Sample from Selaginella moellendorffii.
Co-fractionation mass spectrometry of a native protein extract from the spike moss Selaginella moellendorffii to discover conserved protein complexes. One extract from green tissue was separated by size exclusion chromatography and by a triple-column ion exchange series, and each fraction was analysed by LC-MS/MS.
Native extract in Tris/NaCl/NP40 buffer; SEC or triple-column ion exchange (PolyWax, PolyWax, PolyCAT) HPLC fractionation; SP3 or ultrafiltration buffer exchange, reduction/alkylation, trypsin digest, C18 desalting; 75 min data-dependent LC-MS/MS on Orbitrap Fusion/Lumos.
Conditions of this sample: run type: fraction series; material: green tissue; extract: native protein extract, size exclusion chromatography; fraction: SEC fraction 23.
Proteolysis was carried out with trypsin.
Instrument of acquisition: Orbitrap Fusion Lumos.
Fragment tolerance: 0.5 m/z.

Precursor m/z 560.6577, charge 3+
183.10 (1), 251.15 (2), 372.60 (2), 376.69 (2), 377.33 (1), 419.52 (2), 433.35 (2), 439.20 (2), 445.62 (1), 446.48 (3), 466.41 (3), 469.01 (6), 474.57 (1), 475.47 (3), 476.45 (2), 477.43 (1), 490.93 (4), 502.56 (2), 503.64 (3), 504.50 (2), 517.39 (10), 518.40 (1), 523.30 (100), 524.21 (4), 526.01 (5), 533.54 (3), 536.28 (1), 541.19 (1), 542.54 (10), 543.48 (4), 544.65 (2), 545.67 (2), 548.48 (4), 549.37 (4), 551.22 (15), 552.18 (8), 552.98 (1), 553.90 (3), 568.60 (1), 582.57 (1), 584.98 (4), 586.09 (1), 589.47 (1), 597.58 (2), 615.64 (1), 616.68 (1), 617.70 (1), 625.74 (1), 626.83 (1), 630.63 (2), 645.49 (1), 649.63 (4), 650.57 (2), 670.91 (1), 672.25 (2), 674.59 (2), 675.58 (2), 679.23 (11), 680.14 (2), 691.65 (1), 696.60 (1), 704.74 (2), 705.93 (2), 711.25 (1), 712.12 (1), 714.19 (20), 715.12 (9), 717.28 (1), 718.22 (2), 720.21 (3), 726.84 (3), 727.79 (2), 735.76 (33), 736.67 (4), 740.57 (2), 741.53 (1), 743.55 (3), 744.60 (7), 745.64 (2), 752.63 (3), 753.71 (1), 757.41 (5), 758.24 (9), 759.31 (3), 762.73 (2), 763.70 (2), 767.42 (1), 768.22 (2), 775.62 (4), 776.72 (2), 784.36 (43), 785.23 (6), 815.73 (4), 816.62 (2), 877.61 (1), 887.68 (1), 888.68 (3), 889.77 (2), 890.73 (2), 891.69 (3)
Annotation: 446.48 y4 | 517.39 y5 | 744.60 y7 | 815.73 y8 | 533.54 y10 2+ | 679.23 y12 2+ | 735.76 y13 2+ | 784.36 y14 2+ | 523.30 y14 3+ | 752.63 b6 | 469.01 b8 2+ | 526.01 b9 2+ | 518.40 y5 13C | 745.64 y7 13C | 753.71 b6 13C | 816.62 y8 13C
First choice: IPLYQHIANLAGNKK - very high, 99%
Modifications: none
Formula: C77H126N22O20
Error: -0.4 ppm
Protein: phosphopyruvate hydratase (SELMODRAFT_120189, D8SMH9)
Protein positions: 134-148
Taxon: Selaginella moellendorffii
Measured neutral mass: 1678.951 Da